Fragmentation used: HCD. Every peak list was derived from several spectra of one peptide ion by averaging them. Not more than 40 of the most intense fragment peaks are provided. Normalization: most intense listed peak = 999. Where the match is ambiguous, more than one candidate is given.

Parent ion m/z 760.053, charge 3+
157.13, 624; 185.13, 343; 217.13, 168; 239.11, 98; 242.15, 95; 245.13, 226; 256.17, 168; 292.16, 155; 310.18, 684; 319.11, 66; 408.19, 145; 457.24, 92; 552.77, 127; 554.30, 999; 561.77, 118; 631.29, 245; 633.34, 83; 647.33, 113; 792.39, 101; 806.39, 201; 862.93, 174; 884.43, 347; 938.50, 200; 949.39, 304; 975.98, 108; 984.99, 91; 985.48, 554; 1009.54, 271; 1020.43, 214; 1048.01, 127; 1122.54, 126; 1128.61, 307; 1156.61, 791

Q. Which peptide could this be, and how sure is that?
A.
  ALGSPIRGGEAFHTGC(cam)IPFYK (99%)

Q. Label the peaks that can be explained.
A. 310.18 (y2), 457.24 (y3), 554.30 (y4), 884.43 (y7), 985.48 (y8), 1122.54 (y9), 561.77 (y9^2), 185.13 (b2), 242.15 (b3), 938.50 (b10), 1009.54 (b11), 1156.61 (b12), 647.33 (b13^2), 806.39 (b16^2), 862.93 (b17^2), 984.99 (b19^2), 292.16 (y2-H2O), 552.77 (y9-H2O^2), 975.98 (b19-H2O^2), 157.13 (a2), 1128.61 (a12), 217.13 (PF-CO internal), 239.11 (HT internal), 245.13 (PF internal), 319.11 (TGC(cam) internal), 408.19 (PFY internal)

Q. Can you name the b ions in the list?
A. b2, b3, b10, b11, b12, b13, b16, b17 and b19.

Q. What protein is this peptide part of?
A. Ribonucleoside-diphosphate reductase 1 subunit alpha (nrdA, P00452), residues 263 to 283.